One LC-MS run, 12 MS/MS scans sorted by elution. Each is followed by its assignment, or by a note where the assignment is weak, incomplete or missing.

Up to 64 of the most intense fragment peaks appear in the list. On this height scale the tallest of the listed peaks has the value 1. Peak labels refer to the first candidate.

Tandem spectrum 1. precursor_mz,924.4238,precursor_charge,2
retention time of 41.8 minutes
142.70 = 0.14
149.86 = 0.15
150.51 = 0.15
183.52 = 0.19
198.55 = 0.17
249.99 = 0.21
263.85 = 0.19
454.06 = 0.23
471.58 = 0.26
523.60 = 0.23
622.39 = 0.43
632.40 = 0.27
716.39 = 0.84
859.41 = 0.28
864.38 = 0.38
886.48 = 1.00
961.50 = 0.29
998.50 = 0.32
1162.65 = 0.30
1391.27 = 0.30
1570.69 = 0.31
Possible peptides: unidentified

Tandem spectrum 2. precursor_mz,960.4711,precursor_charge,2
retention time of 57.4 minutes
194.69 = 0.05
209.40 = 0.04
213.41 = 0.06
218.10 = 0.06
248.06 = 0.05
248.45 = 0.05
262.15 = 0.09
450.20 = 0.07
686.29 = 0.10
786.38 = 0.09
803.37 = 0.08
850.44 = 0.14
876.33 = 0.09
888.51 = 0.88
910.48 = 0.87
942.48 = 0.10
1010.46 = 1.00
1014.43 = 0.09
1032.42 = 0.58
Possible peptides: unidentified

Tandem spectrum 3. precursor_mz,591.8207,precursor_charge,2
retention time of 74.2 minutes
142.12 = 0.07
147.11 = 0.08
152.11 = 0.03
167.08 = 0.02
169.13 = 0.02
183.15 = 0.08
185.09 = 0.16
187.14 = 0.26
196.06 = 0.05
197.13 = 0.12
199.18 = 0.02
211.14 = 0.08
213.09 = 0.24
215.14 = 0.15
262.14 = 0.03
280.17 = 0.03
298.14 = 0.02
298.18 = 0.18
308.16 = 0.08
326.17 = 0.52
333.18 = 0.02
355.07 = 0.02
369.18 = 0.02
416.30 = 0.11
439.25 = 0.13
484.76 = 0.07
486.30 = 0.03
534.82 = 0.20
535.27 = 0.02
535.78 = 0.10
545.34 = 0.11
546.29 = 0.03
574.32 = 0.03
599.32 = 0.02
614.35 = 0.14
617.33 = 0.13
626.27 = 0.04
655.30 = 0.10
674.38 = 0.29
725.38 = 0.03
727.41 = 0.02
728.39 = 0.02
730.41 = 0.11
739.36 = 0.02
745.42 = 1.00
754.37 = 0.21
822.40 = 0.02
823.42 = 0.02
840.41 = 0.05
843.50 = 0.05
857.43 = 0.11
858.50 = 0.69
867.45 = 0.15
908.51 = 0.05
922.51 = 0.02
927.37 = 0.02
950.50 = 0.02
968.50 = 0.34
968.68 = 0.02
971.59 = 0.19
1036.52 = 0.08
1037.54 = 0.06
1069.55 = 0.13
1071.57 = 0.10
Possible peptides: no reliable match
Part of the spectrum fits: DPLLAEEIRK, charge 2, m/z 592.34; its peaks: 147.11 (y(1)), 213.09 (b(2)), 326.17 (b(3)), 416.30 (y(3)), 439.25 (b(4)), 545.34 (y(4)), 674.38 (y(5)), 745.42 (y(6)), 858.50 (y(7)), 971.59 (y(8))

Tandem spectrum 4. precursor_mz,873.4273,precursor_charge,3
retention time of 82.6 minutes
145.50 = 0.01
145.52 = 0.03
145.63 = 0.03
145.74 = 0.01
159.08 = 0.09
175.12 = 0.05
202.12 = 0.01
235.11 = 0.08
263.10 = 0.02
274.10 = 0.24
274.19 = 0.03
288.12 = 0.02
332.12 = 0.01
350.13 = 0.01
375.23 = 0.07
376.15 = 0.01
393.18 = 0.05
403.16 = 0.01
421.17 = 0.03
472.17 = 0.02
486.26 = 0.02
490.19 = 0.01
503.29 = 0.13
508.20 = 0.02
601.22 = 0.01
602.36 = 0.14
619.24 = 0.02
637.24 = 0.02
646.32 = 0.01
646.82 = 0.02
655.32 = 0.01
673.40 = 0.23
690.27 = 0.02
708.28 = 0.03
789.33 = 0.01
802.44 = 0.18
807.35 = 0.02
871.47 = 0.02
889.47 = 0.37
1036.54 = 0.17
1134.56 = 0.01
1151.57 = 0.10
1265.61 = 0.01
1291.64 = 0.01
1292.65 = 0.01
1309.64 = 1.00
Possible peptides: unknown

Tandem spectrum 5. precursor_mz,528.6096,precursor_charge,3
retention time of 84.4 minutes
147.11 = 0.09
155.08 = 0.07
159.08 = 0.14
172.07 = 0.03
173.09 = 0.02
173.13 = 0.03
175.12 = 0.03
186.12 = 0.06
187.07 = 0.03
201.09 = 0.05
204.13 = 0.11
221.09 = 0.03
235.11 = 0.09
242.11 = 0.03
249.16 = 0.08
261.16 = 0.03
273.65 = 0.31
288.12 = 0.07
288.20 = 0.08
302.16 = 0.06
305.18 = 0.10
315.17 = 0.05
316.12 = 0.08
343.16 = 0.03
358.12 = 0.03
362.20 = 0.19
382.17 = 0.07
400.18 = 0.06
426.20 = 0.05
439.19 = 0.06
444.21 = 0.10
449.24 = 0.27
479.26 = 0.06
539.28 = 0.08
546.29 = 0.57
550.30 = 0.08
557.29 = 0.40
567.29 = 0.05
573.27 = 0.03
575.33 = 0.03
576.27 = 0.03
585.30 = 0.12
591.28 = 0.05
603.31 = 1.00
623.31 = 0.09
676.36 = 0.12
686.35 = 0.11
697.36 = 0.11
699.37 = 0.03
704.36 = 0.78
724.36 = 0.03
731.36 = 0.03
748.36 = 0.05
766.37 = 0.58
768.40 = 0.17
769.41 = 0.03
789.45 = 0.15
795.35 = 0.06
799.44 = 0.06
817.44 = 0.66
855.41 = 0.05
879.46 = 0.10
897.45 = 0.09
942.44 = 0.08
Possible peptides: none found
Part of the spectrum fits: SAEAFANAFK, charge 2, m/z 528.26; its peaks: 147.11 (y(1)), 159.08 (b(2)), 288.12 (b(3)), 479.26 (y(4)), 550.30 (y(5)), 697.36 (y(6)), 897.45 (y(8))

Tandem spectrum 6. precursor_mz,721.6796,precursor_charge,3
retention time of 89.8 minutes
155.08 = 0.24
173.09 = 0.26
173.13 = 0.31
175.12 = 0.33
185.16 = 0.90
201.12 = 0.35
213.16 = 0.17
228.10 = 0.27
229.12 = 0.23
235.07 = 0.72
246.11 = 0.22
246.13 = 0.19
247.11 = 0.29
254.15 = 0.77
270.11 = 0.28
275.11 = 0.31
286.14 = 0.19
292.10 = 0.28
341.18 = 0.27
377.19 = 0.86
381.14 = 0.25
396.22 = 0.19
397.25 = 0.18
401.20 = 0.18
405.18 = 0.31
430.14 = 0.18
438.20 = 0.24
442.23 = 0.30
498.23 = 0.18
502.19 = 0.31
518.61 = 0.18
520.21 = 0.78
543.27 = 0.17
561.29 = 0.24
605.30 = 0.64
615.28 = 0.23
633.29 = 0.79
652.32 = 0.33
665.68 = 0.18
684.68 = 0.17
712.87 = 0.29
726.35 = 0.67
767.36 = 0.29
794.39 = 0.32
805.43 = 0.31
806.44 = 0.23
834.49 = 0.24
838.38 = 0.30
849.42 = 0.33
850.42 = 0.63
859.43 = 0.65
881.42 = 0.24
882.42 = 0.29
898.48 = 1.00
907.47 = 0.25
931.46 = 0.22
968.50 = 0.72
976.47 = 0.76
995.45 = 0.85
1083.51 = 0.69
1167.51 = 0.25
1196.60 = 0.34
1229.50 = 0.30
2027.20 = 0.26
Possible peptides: none found

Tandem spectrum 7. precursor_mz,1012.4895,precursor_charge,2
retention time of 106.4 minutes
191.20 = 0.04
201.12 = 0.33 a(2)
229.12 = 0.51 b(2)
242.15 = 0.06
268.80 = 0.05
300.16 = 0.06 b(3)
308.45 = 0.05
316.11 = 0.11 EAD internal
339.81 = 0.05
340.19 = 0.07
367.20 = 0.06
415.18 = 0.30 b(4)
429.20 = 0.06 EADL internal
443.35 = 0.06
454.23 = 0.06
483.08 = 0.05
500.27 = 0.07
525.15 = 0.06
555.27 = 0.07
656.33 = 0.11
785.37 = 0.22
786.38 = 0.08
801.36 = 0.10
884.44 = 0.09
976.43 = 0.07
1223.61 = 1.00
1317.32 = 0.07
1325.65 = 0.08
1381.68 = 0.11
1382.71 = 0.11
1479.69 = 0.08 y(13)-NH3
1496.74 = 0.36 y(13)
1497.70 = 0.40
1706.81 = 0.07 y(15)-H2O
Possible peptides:
1. VEADLSSEFTAEELDQLK (confidence 0.60)

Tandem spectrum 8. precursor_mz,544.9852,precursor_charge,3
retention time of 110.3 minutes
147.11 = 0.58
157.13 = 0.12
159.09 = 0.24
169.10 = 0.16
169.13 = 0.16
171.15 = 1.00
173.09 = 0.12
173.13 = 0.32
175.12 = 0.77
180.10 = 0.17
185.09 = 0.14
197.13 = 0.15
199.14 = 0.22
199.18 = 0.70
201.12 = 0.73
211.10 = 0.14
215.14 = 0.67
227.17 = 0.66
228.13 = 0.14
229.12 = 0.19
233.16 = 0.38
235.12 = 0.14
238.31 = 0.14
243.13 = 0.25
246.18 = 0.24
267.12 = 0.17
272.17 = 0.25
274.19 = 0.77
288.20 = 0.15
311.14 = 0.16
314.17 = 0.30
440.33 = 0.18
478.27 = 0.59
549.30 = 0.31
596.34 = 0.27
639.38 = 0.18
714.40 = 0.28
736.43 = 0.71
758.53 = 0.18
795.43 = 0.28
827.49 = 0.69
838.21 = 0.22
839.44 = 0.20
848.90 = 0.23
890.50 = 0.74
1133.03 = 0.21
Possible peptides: unassigned

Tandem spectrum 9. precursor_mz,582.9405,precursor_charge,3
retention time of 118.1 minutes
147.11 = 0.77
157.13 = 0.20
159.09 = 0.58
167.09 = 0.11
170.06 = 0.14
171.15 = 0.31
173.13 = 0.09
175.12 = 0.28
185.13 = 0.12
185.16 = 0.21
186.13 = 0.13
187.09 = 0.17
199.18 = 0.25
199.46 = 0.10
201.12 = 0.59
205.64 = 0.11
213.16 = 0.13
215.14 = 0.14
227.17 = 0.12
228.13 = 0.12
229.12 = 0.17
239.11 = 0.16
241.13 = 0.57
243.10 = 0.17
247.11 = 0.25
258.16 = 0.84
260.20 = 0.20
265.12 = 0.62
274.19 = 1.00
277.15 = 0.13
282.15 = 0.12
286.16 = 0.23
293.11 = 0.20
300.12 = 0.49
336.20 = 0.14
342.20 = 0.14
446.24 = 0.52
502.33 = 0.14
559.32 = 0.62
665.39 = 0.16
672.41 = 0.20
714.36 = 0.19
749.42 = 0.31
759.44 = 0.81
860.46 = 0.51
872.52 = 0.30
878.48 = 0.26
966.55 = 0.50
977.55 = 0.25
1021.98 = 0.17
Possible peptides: no peptide assigned

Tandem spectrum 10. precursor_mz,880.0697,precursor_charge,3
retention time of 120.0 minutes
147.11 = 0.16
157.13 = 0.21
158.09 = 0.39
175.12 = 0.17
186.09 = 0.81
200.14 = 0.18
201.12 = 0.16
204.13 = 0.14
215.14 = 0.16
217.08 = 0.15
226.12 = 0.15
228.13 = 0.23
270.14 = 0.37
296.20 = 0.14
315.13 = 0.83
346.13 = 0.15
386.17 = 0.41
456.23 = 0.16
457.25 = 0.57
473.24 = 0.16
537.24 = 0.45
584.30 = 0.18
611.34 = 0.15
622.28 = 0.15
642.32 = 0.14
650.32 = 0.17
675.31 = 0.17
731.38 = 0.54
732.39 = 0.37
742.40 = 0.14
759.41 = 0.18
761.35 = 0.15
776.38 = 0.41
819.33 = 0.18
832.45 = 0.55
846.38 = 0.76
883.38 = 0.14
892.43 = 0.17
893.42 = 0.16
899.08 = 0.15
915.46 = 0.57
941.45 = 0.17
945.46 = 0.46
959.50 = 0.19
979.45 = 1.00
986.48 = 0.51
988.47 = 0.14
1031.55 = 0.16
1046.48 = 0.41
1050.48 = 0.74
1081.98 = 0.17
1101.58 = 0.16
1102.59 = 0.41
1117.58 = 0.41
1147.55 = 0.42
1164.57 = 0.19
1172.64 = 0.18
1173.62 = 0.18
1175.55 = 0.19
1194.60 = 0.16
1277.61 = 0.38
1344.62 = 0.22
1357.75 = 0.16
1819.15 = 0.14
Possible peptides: no confident match

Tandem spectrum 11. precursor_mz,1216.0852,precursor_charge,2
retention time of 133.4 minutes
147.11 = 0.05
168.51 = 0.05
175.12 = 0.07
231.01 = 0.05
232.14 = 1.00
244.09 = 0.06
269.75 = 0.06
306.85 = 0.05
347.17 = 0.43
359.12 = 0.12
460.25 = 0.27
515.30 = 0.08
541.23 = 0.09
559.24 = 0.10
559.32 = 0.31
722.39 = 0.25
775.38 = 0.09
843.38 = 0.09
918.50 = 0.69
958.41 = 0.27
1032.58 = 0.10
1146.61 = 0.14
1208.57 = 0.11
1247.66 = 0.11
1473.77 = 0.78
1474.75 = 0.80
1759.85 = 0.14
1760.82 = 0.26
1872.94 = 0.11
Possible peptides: unassigned

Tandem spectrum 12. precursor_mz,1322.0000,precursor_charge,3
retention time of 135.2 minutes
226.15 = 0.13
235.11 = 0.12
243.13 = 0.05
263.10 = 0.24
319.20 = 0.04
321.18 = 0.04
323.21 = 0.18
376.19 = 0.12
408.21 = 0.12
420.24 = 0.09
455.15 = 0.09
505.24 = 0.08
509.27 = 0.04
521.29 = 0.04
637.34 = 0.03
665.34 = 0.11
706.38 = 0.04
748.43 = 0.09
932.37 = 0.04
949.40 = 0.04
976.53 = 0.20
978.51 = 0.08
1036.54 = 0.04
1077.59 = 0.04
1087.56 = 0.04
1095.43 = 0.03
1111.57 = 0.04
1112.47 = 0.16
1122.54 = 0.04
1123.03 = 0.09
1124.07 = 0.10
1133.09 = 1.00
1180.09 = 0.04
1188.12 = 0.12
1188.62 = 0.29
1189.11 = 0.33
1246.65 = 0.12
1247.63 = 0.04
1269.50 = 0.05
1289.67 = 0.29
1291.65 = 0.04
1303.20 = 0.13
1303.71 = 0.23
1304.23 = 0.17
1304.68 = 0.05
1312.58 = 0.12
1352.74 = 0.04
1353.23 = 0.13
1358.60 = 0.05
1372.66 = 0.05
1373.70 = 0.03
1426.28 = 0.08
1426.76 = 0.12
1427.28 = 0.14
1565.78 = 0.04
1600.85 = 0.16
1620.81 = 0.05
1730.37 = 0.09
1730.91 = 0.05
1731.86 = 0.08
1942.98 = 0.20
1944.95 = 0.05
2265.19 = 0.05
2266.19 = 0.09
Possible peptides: unassigned

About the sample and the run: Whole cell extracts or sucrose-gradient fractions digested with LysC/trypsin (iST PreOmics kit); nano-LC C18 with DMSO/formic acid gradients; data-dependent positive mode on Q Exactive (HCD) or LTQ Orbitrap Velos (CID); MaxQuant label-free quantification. The sample: organism: Bdellovibrio bacteriovorus; material: cells; extract: whole cell extract; method: Q Exactive, HCD, 120 min gradient. Digestion of the proteins employed trypsin. The fragmentation method was HCD.